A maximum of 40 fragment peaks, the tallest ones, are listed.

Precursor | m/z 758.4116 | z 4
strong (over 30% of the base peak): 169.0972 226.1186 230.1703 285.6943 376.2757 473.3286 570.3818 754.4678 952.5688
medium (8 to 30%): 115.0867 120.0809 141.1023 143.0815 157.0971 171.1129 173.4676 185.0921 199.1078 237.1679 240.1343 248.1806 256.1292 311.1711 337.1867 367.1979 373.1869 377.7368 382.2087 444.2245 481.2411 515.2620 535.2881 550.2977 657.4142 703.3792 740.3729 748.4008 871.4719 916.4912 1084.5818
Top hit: AAAPAPAPTPAPAPASPQPQFAAPTPSPPK[TMT6plex]
Assignment confidence: 90%
Matched intensity: 92%
Cleavages seen: 13 of 29
Interpreted peaks: 115.09 -> a2; 120.08 -> imm. F; 141.10 -> int(AP-28); 143.08 -> b2; 157.10 -> int(SP-28); 169.10 -> int(AP); 171.11 -> int(PT-28); 185.09 -> int(SP); 199.11 -> int(PT); 226.12 -> int(PQ); 230.17 -> intact tag; 237.17 -> y2^2+; 240.13 -> int(AAP); 256.13 -> int(PAS); 285.69 -> y3^2+; 311.17 -> b4; 337.19 -> int(APAP); 367.20 -> int(PAPT); 373.19 -> int(PQF); 376.28 -> y1; 377.74 -> y5^2+; 382.21 -> b5; 444.22 -> int(PQFA); 473.33 -> y2; 481.24 -> int(PASPQ); 515.26 -> int(PQFAA); 535.29 -> int(PAPAPT); 550.30 -> b7; 570.38 -> y3; 657.41 -> y4; 748.40 -> b9; 754.47 -> y5; 916.49 -> b11; 952.57 -> y7; 1084.58 -> b13

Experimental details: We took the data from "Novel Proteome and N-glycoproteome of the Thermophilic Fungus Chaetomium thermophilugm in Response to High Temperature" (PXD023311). The sample under study is from Thermochaetoides thermophila. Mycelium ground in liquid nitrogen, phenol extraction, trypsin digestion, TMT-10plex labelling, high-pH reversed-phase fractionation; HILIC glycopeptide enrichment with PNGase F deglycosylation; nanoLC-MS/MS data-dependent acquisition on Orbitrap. Proteolytic enzyme: trypsin. Data were collected with HCD fragmentation on Q Exactive Plus.